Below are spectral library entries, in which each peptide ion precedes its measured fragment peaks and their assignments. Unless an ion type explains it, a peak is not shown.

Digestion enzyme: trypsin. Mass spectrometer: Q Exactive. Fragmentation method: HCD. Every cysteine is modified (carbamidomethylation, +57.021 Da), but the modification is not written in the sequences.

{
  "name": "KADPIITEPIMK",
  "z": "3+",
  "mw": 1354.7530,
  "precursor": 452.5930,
  "peak_list": [[102.055, 19, "immonium E"], [104.053, 12, "immonium M"], [129.102, 100, "y1-H2O"], [130.086, 41, "y1-NH3"], [147.113, 90, "y1"], [200.139, 13, "b2"], [278.153, 40, "y2"], [297.155, 18, "b3-H2O"], [315.166, 39, "b3"], [412.218, 22, "b4"], [488.290, 52, "y4"], [525.303, 48, "b5"], [718.379, 30, "y6"]]
}
Estimated confidence: very high, 99%

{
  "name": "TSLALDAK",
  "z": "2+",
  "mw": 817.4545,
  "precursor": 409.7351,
  "peak_list": [[74.061, 50, "a1"], [84.081, 15, "immonium K-NH3"], [86.097, 100, "immonium L/I"], [129.102, 30, "y1-H2O"], [130.086, 10, "y1-NH3"], [147.113, 20, "y1"], [157.133, 9, "LA-CO internal"], [161.092, 41, "a2"], [171.076, 7, "b2-H2O"], [185.128, 12, "LA internal"], [189.087, 26, "b2"], [200.139, 6, "y2-H2O"], [201.123, 10, "y2-NH3"], [218.150, 31, "y2"], [284.160, 8, "b3-H2O"], [300.156, 11, "ALD internal"], [333.177, 11, "y3"], [446.261, 9, "y4"], [517.297, 16, "y5"], [630.381, 8, "y6"]]
}
Estimated confidence: very high, 99%